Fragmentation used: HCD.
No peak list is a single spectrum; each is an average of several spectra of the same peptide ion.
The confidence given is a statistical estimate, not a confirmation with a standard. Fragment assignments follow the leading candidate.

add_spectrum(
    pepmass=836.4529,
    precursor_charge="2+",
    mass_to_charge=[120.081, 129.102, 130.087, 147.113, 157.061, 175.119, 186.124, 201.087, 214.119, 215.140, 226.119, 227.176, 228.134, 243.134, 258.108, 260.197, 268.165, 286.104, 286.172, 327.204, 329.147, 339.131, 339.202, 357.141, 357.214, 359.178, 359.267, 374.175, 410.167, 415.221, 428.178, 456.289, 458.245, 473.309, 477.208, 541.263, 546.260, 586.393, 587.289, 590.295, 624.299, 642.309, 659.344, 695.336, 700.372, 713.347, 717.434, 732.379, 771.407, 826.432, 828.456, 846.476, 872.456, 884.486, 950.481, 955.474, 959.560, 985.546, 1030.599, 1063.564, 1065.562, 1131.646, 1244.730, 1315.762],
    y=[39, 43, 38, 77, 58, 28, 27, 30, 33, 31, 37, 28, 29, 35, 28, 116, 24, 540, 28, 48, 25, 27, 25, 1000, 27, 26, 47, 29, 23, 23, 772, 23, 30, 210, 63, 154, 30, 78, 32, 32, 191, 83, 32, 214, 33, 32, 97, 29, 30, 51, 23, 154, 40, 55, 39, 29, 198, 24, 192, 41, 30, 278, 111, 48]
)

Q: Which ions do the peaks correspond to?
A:
mz,ion
147.11,y1
260.20,y2
359.27,y3
473.31,y4
586.39,y5
717.43,y6
846.48,y7
959.56,y8
1030.60,y9
1131.65,y10
1244.73,y11
1315.76,y12
157.06,b2
286.10,b3
357.14,b4
428.18,b5
541.26,b6
642.31,b7
713.35,b8
826.43,b9
955.47,b10
129.10,y1-H2O
130.09,y1-NH3
339.13,b4-H2O
410.17,b5-H2O
624.30,b7-H2O
695.34,b8-H2O
258.11,a3
329.15,a4
186.12,internal-NV-CO
201.09,internal-AE
214.12,internal-NV
215.14,internal-LT
228.13,internal-IN
243.13,internal-LE
268.17,internal-ALT-H2O
286.17,internal-ALT
327.20,internal-INV
357.21,internal-AALT
359.18,internal-MIN
374.18,internal-LEM
415.22,internal-TALE
458.25,internal-MINV

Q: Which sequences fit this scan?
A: (+27.99)-GAEAALTALEMINVLK
Certainty: confident, 99%
Other contenders: none found

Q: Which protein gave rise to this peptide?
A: 6,7-dimethyl-8-ribityllumazine synthase (ribE, P61714), residues 137 to 152.

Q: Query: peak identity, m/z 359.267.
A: The signal at m/z 359.267 corresponds to y3, namely the last 3 residues (VLK), charge 1+.

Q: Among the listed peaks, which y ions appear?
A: y1, y2, y3, y4, y5, y6, y7, y8, y9, y10, y11 and y12.